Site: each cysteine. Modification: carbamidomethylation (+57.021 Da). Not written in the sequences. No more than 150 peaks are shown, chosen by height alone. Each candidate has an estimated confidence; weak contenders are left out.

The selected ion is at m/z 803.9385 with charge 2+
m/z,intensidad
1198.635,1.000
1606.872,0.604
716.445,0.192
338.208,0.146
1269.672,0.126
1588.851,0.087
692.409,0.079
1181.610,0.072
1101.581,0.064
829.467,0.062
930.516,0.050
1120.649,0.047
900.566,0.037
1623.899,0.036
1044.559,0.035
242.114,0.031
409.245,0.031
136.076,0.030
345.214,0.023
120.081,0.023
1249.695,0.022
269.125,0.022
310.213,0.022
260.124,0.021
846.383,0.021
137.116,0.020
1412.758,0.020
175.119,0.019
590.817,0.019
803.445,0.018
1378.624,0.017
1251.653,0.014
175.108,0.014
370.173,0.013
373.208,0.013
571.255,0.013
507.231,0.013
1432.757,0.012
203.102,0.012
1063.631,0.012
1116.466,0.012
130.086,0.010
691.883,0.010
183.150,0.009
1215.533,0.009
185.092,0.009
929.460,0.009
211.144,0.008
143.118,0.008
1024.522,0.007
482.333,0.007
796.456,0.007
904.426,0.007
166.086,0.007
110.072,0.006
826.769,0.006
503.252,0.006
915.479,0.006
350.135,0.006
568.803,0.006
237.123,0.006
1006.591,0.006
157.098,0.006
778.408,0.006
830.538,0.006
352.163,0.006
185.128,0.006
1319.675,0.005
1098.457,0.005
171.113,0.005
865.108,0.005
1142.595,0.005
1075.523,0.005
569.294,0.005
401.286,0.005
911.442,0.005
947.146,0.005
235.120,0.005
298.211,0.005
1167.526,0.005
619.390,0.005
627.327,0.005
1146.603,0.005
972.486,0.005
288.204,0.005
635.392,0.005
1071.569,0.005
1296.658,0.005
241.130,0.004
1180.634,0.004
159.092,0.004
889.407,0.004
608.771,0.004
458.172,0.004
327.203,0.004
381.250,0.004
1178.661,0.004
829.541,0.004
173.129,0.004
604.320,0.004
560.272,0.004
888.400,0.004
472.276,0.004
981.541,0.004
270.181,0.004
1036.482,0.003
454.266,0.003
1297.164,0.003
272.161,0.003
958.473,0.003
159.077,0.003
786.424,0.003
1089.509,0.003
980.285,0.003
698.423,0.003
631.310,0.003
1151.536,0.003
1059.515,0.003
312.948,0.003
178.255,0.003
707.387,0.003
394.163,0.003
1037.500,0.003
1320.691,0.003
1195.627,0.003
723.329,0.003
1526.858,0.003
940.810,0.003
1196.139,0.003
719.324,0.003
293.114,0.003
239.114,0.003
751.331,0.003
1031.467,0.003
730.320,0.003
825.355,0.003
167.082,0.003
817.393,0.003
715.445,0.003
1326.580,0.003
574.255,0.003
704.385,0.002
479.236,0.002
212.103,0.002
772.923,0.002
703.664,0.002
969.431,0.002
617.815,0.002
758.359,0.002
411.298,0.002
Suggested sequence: [-17.0265]-QLLAPGNTHGSFLIR
Chance of being right: 99%
Alternatives: n/a
PTMs: cyclisation to pyroglutamate on the N-terminus
Calculated monoisotopic mass: 1605.8627 Da
Precursor error: -0.2 ppm
Bond coverage: 13 of 14
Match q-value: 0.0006
Protein match: Tyrosine-protein kinase Lck (LCK, P06239)
Protein positions: 140-154
Protein's organism: Homo sapiens
Assignments: 110.072 -> immonium H; 120.081 -> immonium F; 175.119 -> y1; 185.128 -> int. LA; 239.114 -> int. TH; 269.125 -> int. PGN; 288.204 -> y2; 298.211 -> int. LLA; 310.213 -> a3; 338.208 -> b3; 370.173 -> int. PGNT; 381.250 -> a4; 401.286 -> y3; 409.245 -> b4; 507.231 -> int. PGNTH; 590.817 -> y11-H2O++; 635.392 -> y5; 691.883 -> y13++; 692.409 -> y6; 778.408 -> b8; 829.467 -> y7; 930.516 -> y8; 972.486 -> b10; 1044.559 -> y9; 1059.515 -> b11; 1101.581 -> y10; 1181.610 -> y11-NH3; 1198.635 -> y11; 1251.653 -> y12-H2O; 1269.672 -> y12; 1319.675 -> b13; 1432.757 -> b14; 1606.872 -> precursor

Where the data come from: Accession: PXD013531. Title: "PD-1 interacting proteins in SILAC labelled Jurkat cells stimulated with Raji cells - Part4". Sample: Homo sapiens. The study identifies proteins that interact with PD-1 in Jurkat T cells expressing Twin-Strep-tagged PD-1 after contact with SILAC heavy-labelled Raji B cells, expressing or lacking PD-L1, that present the superantigen SEE. Cells were analysed before stimulation and after 2 min of stimulation, in three independent replicates. Conditions of this sample: strain: Jurkat T cells with heavy-labelled Raji B cells; material: PD-1-OST affinity-purified complexes from cell lysate; extract: Strep-Tactin affinity purification. The digest was prepared with trypsin. The data come from Orbitrap Fusion Lumos. Note that fragments of known charge are reported as if singly charged.